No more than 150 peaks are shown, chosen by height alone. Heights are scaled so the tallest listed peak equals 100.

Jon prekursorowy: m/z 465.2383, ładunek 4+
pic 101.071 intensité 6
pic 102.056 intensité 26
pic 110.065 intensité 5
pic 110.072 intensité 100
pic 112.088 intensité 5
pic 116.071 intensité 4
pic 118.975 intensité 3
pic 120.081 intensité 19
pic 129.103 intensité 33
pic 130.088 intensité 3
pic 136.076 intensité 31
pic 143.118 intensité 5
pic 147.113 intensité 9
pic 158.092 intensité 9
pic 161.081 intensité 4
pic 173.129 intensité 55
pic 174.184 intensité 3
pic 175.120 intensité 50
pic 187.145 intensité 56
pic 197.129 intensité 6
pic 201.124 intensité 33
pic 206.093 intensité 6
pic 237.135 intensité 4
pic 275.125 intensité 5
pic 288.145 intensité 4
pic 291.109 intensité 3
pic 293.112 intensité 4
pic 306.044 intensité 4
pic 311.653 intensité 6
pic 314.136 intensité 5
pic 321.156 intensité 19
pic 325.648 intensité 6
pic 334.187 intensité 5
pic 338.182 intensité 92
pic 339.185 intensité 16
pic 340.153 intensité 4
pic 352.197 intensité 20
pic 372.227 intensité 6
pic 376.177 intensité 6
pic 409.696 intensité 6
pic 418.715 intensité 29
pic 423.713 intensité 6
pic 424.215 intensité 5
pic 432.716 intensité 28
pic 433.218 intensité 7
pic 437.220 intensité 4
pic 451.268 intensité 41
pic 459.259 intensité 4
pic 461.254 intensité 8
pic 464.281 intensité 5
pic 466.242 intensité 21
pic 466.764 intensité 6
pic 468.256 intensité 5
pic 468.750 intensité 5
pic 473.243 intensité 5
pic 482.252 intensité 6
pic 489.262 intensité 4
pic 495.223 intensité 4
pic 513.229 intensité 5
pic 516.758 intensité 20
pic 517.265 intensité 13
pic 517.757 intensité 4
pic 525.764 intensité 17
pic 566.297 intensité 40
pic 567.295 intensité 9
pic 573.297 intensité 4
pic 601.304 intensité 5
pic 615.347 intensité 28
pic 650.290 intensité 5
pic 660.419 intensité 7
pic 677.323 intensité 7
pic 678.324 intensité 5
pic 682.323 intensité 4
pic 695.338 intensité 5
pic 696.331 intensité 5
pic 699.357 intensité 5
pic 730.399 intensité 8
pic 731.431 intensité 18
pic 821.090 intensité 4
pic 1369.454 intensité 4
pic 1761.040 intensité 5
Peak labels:
102.056 imm(E)
110.072 imm(H)
112.088 imm(R-NH3)
136.076 imm(Y)
158.092 y(1)-NH3
161.081 y(2)-NH3 2+
173.129 internal SL-CO
175.120 y(1)
187.145 a(2)
197.129 b(2)-H2O
201.124 internal SL
237.135 internal HV
275.125 internal HH
321.156 y(2)-NH3
334.187 b(3)-H2O
338.182 y(2)
339.185 y(2) M+1
352.197 b(3)
376.177 internal HHT
423.713 b(7)-H2O 2+
424.215 b(7)-H2O 2+ M+1
432.716 b(7) 2+
433.218 b(7) 2+ M+1
451.268 y(3)
473.243 b(8)-H2O 2+
482.252 b(8) 2+
489.262 b(4)
516.758 b(9)-H2O 2+
525.764 b(9) 2+
566.297 y(4)
567.295 y(4) M+1
573.297 b(10)-H2O 2+
677.323 y(5)-H2O
678.324 y(5)-H2O M+1
695.338 y(5)
Interpretation: TIHHTHHVSLEDIYR (0.99)
Modified residues: none; Chemical formula: C82H124N26O24; Error: -2.2 ppm; Explained intensity: 68%; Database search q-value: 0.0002; Protein match: DnaJ family protein (NCU07414, Q7S1F9); Neutral mass: 1856.924 Da; Order not shown by the fragments: T1-H3, T5-H7

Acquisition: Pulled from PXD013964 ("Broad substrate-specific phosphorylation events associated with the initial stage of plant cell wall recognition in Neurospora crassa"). In terms of species, the sample is from Neurospora crassa. Experimental condition: strain: FGSC 2489; genotype: wild type; medium: Vogel's salts, pre-grown on 2% sucrose; treatment: cellobiose; dose: 0.5%; time: 2 minute. Peptides were produced with trypsin as the protease. Acquired on Q Exactive.